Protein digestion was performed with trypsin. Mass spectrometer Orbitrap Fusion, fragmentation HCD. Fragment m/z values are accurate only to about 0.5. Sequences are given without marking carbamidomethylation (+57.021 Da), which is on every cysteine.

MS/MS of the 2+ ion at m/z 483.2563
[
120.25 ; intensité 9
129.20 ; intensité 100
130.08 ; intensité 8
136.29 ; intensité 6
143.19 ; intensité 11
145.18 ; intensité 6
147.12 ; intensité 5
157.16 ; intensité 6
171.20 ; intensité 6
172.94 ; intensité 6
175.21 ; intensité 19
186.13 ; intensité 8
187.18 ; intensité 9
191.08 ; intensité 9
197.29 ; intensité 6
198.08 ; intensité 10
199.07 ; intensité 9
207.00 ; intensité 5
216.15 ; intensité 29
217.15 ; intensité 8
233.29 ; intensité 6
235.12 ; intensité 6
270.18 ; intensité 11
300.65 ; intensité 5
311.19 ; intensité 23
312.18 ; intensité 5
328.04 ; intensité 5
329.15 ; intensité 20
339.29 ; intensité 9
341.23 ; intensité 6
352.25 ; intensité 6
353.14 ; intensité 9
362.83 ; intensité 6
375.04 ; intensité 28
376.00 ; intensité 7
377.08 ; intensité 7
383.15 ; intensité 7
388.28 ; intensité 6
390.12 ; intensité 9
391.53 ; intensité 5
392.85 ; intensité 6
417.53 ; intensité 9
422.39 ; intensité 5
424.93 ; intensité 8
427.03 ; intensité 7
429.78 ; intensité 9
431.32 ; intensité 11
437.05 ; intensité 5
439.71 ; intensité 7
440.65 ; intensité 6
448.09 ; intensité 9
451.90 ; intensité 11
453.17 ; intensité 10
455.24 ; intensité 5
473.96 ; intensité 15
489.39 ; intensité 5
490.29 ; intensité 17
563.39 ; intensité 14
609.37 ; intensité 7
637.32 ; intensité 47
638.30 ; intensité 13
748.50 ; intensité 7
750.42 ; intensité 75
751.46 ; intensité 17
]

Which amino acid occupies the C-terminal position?
Arginine (R)

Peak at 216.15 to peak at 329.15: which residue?
The gap comes to 113.00. The residue that fits is leucine or isoleucine (L/I), residue mass 113.08.

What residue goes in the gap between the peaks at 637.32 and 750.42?
Difference 113.10, in line with leucine or isoleucine (L/I) (residue mass 113.08).

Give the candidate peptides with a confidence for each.
SKLFDAER
Certainty: secure

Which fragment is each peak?
120.25 [imm F], 157.16 [y1-H2O], 175.21 [y1], 198.08 [b2-H2O], 216.15 [b2], 311.19 [b3-H2O], 329.15 [b3], 490.29 [y4], 563.39 [a5], 637.32 [y5], 638.30 [y5 13C], 750.42 [y6], 751.46 [y6 13C]

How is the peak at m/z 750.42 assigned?
m/z 750.42 is due to y6, that is, the last 6 residues (LFDAER), charge 1+.

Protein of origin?
Peptide chain release factor 1 (prfA, A9W1A4), residues 277 to 284.

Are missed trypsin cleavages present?
1 missed, following K2.

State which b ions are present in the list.
b2 and b3.